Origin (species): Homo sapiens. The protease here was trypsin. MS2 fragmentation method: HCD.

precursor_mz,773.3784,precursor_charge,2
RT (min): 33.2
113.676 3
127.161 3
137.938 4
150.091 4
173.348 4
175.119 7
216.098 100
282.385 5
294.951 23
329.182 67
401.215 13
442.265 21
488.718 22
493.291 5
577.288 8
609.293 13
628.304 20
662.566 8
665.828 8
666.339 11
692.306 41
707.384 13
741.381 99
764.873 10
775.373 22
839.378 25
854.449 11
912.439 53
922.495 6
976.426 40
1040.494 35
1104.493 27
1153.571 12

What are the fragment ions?
b2 = 216.098 | parent-CH4SO++ = 741.381 | b3 = 329.182 | y8-CH4SO = 912.439 | y6 = 692.306 | y8 = 976.426 | y9-CH4SO = 1040.494 | y9 = 1104.493 | y7 = 839.378 | y7-CH4SO = 775.373 | y8++ = 488.718 | b4 = 442.265 | y6-CH4SO = 628.304 | b6 = 707.384 | y10++ = 609.293 | y3 = 401.215 | y10-CH4SO = 1153.571 | b7 = 854.449 | parent-NH3++ = 764.873 | y11++ = 665.828 | y10-CH4SO++ = 577.288 | y1 = 175.119

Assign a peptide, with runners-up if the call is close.
SQILQHFGSM[Oxidation]PER (very strong)

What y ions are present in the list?
y1, y3, y6, y7, y8, y9, y10 and y11.